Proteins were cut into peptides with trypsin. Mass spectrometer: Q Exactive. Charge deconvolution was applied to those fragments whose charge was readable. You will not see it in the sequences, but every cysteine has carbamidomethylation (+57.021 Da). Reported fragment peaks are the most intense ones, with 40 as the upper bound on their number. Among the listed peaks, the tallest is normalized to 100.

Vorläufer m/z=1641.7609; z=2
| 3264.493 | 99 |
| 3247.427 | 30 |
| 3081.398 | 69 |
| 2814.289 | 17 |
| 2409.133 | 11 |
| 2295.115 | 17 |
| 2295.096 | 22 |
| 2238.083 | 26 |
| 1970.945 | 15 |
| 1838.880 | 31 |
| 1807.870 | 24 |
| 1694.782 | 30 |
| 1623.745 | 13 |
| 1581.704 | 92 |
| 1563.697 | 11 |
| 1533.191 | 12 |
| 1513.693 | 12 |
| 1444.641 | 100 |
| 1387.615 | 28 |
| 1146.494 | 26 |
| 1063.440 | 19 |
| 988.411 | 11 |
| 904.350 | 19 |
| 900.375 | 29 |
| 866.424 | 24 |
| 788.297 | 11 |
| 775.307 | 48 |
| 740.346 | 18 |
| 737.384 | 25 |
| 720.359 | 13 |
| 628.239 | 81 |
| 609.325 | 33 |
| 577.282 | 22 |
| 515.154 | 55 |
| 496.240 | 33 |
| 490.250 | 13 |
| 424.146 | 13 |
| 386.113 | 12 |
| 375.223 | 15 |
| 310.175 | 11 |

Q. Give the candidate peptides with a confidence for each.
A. SLGPNSCSANGPGLYLIHGPNLYCYSDVEK, almost certain

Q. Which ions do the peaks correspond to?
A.
y3	375.223
y4	490.250
y5	577.282
y6	740.346
y7	900.375
y8	1063.440
y11	1387.615
y12	1444.641
y13	1581.704
y14	1694.782
y15	1807.870
y16	1970.945
y19	2238.083
y20	2295.115
y21	2409.133
y25	2814.289
b10	988.411
b18	1838.880
y13-H2O	1563.697
y28-NH3++	1533.191

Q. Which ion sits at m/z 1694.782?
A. The signal at m/z 1694.782 is annotated y14: the last 14 residues (IHGPNLYCYSDVEK), charge 1+.

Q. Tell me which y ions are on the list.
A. y3, y4, y5, y6, y7, y8, y11, y12, y13, y14, y15, y16, y19, y20, y21 and y25.